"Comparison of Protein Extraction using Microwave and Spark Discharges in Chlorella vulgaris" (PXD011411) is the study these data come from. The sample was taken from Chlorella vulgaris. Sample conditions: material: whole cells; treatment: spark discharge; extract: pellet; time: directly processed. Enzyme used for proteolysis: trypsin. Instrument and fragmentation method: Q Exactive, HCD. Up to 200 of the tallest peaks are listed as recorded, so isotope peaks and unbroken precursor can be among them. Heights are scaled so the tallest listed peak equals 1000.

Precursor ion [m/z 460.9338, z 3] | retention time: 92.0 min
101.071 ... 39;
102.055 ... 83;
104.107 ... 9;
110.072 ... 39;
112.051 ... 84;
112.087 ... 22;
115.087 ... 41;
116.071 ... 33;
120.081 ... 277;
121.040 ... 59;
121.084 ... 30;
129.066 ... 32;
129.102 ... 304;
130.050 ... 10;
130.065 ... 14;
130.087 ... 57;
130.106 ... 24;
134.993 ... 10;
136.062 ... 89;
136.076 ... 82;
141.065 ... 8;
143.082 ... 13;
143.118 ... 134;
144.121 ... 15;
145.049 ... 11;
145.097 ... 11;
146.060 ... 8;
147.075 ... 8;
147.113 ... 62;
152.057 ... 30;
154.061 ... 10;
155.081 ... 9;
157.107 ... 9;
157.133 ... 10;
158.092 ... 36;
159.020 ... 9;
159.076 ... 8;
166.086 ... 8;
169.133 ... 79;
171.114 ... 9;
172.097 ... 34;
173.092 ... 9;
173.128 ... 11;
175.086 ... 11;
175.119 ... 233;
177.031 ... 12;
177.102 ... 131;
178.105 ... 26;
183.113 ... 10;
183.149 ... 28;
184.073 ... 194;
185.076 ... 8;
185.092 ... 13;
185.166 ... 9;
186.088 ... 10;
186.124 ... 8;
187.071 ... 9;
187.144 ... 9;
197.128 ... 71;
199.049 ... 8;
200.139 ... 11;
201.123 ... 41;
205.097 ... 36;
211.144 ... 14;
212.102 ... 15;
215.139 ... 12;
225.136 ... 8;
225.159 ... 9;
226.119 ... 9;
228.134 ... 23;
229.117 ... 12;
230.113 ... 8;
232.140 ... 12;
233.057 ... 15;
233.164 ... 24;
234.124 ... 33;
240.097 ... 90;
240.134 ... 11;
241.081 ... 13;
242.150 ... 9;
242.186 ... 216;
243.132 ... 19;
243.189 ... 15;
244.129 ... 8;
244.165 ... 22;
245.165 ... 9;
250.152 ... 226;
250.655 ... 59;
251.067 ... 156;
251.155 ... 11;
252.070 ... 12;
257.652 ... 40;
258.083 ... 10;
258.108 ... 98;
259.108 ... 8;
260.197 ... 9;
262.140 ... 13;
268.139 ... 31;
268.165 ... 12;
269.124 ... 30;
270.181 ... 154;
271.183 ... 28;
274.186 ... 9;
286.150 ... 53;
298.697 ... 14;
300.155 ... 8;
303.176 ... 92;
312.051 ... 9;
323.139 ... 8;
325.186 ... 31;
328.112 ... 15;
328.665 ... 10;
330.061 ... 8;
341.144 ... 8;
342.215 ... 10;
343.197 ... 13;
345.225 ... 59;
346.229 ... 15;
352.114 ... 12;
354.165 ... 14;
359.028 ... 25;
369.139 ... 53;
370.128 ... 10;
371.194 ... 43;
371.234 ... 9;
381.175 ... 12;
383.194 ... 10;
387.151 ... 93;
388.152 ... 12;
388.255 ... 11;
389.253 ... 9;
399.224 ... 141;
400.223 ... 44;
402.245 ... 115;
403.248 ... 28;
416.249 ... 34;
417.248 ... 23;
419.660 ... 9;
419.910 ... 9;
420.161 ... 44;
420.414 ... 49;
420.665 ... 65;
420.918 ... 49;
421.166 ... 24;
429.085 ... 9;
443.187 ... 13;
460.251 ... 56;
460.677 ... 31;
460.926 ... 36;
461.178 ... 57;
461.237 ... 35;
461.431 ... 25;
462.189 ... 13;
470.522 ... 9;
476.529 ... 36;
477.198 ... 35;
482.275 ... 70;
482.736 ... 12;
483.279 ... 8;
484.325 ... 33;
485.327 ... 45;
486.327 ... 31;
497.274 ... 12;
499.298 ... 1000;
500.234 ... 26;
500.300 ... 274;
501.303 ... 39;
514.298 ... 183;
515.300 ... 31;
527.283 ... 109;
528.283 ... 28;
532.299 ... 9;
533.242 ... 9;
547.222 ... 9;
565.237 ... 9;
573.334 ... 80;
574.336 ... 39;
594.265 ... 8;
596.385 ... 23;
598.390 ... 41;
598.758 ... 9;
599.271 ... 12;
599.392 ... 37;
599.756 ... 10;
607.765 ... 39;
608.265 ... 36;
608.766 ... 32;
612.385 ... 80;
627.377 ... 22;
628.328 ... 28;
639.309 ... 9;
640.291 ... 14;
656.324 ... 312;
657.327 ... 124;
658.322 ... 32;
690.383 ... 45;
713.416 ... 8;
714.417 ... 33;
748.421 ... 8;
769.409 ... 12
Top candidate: [+57.0215]-VLEQELIPVQR
Estimated confidence: moderate, 75%
Alternative assignments: something else, very low, 25%
What each peak is: 101.07 immonium Q | 102.06 immonium E | 112.09 immonium R-NH3 | 129.10 a1 | 157.11 y1-H2O | 158.09 y1-NH3 | 169.13 internal PV-CO | 175.12 y1 | 183.15 internal IP-CO | 197.13 internal PV | 200.14 internal VQ-CO | 211.14 internal IP | 215.14 internal LE-CO | 228.13 internal VQ | 230.11 internal EQ-CO | 240.10 internal EQ-H2O | 242.19 a2 | 243.13 internal LE | 243.19 a2 isotope | 250.15 y4++ | 250.66 y4++ isotope | 251.16 y4++ 2nd isotope | 258.11 internal EQ | 259.11 internal EQ isotope | 270.18 b2 | 271.18 b2 isotope | 286.15 y2-NH3 | 303.18 y2 | 325.19 internal PVQ | 369.14 internal EQE-H2O | 371.19 internal LEQ | 387.15 internal EQE | 388.15 internal EQE isotope | 399.22 b3 | 400.22 b3 isotope | 402.25 y3 | 403.25 y3 isotope | 482.28 y4-NH3 | 483.28 y4-NH3 isotope | 499.30 y4 | 500.23 internal LEQE | 500.30 y4 isotope | 501.30 y4 2nd isotope | 527.28 b4 | 528.28 b4 isotope | 612.39 y5 | 628.33 a5 | 656.32 b5 | 657.33 b5 isotope | 769.41 b6